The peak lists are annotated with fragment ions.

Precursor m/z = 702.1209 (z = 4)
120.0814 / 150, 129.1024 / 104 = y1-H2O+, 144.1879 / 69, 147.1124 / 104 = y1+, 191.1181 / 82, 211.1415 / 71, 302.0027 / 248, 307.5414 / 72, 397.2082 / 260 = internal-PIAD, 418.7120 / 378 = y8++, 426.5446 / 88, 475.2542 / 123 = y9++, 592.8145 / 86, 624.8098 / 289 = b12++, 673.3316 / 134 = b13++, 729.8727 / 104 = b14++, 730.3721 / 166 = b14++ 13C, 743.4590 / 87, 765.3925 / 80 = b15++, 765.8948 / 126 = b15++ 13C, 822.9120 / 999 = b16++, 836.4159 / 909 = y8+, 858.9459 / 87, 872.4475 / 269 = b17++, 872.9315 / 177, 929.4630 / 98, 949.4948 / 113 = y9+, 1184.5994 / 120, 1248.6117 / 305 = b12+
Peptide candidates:
- IIYQGHHGDVGAPIADVILPGAAYTEK, probable, 90%
Mods: none
Formula: C128H197N33O38
Precursor error: +1.7 ppm
Intensity explained: 76%
Bonds covered: 9 of 26
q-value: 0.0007
From protein: NADH-ubiquinone oxidoreductase 75 kDa subunit, mitochondrial (NDUFS1, P28331)
Species: Homo sapiens
Precursor neutral mass: 2804.454 Da
Peptide ends: one end was not made by the enzyme

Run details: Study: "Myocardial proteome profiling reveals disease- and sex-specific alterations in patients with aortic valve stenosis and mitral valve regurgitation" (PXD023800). Taxon: Homo sapiens. Experimental condition: run type: pooled QC; method: Q Exactive HF-X, label-free data-dependent acquisition, unfractionated. Digest: trypsin. The fragments were produced by HCD.